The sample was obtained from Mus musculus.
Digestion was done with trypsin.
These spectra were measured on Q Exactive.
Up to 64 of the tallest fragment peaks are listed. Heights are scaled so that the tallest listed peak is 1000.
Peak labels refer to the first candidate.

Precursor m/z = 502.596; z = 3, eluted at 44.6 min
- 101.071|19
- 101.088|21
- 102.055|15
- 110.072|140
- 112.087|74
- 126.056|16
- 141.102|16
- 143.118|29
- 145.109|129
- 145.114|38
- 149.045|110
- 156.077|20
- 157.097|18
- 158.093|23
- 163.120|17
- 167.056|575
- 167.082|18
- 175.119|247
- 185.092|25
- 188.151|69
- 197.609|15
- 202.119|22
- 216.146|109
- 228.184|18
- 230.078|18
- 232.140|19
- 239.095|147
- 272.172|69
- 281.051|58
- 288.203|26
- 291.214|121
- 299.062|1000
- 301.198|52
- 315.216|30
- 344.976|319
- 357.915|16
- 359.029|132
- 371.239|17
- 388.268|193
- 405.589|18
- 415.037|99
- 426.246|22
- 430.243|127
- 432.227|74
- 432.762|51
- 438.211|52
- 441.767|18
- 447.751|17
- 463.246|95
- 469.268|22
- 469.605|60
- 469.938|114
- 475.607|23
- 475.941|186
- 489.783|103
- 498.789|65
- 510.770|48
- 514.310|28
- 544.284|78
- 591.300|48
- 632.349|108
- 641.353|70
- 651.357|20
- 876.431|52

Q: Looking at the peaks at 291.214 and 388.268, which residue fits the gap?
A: Spacing 97.054 -> proline (P), residue mass 97.053.

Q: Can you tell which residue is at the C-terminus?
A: Lysine (K)

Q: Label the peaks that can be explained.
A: 291.214 y1 | 388.268 y2 | 216.146 b1 | 315.216 b2 | 430.243 b3 | 544.284 b4 | 447.751 b7^2 | 371.239 y2-NH3 | 514.310 y4-H3PO4 | 432.762 y7-H3PO4^2 | 489.783 y8-H3PO4^2 | 510.770 b9-H3PO4^2 | 188.151 a1 | 469.938 precursor-H3PO4^3 | 112.087 imm R-NH3 | 145.109 cleaved tag

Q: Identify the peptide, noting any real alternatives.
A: (itraq4)-AVDNPPRGS(ph)PK(itraq4)
Probability: 0.99

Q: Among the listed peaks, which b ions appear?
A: b1, b2, b3, b4 and b7.